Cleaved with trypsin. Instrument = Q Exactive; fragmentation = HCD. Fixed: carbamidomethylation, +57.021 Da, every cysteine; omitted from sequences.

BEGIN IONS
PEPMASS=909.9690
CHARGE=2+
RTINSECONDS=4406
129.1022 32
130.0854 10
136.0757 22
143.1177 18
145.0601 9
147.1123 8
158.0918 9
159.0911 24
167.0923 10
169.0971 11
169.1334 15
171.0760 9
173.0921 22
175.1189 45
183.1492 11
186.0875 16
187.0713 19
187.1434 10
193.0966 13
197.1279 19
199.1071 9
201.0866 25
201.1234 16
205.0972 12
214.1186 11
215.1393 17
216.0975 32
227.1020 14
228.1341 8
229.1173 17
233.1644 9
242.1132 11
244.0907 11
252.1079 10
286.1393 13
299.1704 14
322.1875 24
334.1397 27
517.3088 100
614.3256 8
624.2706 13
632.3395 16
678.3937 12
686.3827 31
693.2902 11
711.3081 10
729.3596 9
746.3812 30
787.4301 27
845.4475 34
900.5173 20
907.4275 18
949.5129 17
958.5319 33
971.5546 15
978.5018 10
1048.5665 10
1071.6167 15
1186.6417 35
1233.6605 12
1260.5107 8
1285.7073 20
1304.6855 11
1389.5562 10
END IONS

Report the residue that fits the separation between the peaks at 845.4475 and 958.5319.
Observed 113.0844, residue mass 113.0841, matched to leucine or isoleucine (L/I).

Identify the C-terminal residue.
That is arginine (R).

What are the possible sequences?
AEFGEVDILVNN(deam)AGITR 0.95

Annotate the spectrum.
- y_1-NH3, 158.09
- a_2, 173.09
- y_1, 175.12
- b_2, 201.09
- N(deam)AG internal, 244.09
- GEV internal, 286.14
- EFG internal, 334.14
- y_5, 517.31
- y_6-H2O, 614.33
- y_6, 632.34
- y_7-NH3, 729.36
- y_7, 746.38
- y_8, 845.45
- y_9, 958.53
- y_10, 1071.62
- y_11, 1186.64
- y_12, 1285.71

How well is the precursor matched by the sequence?
The deviation from the calculated m/z of 909.9652 is +4.1 ppm.

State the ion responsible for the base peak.
The peak at m/z 517.3088 is y_5: the last 5 residues (AGITR), charge 1+.

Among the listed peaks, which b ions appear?
b2.